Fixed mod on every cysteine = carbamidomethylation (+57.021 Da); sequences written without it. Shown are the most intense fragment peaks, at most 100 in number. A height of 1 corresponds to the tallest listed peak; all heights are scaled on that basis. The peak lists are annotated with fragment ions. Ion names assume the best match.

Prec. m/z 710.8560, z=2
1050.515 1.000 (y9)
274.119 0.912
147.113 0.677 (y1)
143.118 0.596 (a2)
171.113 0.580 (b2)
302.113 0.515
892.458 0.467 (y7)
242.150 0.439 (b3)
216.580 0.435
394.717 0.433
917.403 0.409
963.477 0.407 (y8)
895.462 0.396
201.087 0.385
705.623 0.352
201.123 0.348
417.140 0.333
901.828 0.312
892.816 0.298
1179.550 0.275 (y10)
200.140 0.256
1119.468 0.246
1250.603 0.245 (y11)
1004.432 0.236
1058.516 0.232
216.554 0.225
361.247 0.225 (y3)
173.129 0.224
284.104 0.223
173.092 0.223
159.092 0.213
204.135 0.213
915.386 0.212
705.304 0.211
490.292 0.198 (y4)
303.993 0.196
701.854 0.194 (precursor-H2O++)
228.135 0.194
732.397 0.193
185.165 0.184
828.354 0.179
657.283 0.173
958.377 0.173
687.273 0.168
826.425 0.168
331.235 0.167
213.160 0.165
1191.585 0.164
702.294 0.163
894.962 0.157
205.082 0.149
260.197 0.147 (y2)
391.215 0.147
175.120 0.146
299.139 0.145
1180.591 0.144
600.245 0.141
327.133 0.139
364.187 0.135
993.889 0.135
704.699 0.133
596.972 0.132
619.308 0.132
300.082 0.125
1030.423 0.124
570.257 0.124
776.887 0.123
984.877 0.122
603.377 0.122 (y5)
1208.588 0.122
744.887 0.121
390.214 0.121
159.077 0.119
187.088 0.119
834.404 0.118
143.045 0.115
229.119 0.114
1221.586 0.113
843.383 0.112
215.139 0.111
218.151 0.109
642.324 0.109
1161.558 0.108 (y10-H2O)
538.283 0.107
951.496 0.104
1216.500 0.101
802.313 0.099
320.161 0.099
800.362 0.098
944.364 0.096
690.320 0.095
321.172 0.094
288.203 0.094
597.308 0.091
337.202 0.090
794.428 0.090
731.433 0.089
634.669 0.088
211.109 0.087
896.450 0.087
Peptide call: GLAESACQ(deam)LETLK
Estimated probability: 0.98
Mass error: +4.2 ppm
Share of listed intensity explained: 27%
Bond coverage: 10 of 12
Protein: Ribonuclease inhibitor (RNH1, A0AAA9SSX1)
Residues: 262-274
Taxon: Bos taurus
Observed mass: 1419.697 Da

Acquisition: Species: Bos taurus. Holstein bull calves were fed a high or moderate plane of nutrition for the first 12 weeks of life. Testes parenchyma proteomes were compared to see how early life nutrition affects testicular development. Recorded for this sample: material: testes parenchyma. Digestion: trypsin. Note that the data were acquired on Q Exactive with HCD fragmentation.